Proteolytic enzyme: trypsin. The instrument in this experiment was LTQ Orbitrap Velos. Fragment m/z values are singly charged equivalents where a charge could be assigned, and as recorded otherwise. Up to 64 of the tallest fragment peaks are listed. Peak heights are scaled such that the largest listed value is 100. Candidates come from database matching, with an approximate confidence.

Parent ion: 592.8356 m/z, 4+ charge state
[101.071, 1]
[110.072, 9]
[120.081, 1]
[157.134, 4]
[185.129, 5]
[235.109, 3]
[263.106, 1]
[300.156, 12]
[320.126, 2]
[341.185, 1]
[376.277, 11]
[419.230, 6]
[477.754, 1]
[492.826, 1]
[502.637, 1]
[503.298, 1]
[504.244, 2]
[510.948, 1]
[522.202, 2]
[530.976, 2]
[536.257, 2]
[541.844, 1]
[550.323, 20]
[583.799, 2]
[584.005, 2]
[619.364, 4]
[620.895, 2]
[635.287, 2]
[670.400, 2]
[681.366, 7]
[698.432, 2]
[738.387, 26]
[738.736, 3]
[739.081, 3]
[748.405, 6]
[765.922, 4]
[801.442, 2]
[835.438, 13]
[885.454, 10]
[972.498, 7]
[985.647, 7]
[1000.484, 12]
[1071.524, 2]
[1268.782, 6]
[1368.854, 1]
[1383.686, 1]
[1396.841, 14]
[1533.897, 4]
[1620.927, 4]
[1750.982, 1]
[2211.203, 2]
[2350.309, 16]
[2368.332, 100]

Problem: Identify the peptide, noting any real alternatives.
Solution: (tmt)-DK(tmt)LGIPWQHSENEK(tmt)
Probability: 99%

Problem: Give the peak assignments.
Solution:
mz,ion
376.28,y1
619.36,y3
748.41,y4
835.44,y5
972.50,y6
1383.69,y9
985.65,b5
1268.78,b7
1396.84,b8
1533.90,b9
1620.93,b10
2368.33,precursor
101.07,Q immonium
110.07,H immonium

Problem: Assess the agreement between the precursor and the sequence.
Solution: Calc. m/z 592.8362, error -0.9 ppm.

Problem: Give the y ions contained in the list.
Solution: y1, y3, y4, y5, y6 and y9.

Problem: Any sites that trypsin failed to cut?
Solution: The chain stayed uncut after K2, which makes 1.

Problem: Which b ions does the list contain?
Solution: b5, b7, b8, b9 and b10.